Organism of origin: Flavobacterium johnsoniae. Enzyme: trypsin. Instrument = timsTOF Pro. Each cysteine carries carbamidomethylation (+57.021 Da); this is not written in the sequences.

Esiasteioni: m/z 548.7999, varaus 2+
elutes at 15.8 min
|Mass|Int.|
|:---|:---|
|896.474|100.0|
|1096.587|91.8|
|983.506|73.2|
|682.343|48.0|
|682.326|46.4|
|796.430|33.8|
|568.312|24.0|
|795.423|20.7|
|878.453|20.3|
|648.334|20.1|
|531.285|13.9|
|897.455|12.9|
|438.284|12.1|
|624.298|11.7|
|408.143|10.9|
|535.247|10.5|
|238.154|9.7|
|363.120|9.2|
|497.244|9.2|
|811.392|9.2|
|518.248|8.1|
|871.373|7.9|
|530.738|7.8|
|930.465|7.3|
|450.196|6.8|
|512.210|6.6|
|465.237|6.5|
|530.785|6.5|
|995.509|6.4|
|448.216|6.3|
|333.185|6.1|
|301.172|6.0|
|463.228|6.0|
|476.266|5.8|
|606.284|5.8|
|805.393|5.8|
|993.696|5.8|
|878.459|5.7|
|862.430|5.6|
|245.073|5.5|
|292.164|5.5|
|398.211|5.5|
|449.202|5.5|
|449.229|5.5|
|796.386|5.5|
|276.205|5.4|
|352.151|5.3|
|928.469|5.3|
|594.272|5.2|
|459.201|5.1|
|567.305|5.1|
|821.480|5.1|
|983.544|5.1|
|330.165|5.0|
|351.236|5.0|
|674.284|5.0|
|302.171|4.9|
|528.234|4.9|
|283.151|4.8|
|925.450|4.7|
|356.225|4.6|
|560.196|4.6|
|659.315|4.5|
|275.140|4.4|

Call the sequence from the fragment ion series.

The precursor is at m/z 548.7999, its charge is 2+, and its neutral mass is 1095.585 Da.

Starting from water plus a proton (19.018), the y series reads from the C-terminus:
y 567.305: +548.287 = an unassigned stretch
y 682.343: +115.038 = D
y 795.423: +113.080 = L/I
y 896.474: +101.051 = T
y 983.506: +87.032 = S
Between the last y ion and the whole peptide (MH+): 113.09 = L/I

b-ion series, N-terminus onward, starting at 1.007 (a proton):
b 302.171: +301.164 = an unassigned stretch
b 659.315: +357.144 = an unassigned stretch
What is left from the last b ion to MH+ less water: 419.27 = an unassigned stretch

Joining the ladders at b 659.315 and y 567.305: 129.02 = E

The steps fix LSTLDE{419.27}, where a mass stands for residues that they leave open. Mass does not tell L from I, so L stands for either.

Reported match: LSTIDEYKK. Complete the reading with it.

419.27 = YKK (calculated 419.253)
The whole peptide comes to 1095.581 Da, against 1095.585 measured.

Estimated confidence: 0.99
Annotated peaks:
* 896.474 = y7
* 1096.587 = precursor
* 983.506 = y8
* 682.343 = y5
* 795.423 = y6
* 878.459 = y7-H2O
* 398.211 = y6++
* 567.305 = y4
* 330.165 = int(TID)
* 302.171 = b3
* 659.315 = b6